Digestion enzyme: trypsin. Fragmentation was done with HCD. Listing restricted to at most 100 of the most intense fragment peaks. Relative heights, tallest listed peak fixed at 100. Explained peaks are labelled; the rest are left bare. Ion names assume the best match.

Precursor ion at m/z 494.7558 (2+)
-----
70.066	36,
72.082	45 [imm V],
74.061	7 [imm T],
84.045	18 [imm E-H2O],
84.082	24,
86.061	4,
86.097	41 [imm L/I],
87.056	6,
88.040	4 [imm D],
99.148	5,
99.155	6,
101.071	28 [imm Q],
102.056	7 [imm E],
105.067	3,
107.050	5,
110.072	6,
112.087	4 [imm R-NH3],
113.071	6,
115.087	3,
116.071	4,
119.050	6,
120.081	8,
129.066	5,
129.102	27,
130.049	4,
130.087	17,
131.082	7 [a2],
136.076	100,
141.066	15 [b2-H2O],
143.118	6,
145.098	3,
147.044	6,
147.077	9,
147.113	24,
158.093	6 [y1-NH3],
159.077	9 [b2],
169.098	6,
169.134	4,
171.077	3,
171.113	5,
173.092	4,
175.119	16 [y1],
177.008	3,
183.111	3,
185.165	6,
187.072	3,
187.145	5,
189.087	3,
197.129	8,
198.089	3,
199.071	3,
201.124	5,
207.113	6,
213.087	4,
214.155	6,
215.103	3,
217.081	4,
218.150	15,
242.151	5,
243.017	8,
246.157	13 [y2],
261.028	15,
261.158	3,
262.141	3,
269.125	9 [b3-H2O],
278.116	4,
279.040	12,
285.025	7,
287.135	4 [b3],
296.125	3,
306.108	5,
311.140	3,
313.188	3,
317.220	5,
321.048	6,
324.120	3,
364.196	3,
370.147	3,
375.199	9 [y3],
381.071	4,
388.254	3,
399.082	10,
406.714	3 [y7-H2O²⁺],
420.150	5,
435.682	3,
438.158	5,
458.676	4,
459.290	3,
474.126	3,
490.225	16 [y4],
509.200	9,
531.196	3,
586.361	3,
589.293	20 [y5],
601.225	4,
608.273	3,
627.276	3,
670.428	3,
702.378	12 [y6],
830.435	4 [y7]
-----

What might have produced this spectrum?
GTQIVDEAR - 99%

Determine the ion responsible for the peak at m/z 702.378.
What appears at m/z 702.378 is y6, namely the last 6 residues (IVDEAR), charge 1+.

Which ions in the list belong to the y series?
y1, y2, y3, y4, y5, y6 and y7.

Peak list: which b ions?
b2 and b3.

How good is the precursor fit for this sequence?
The m/z calculates to 494.7565, so the error is -1.5 ppm.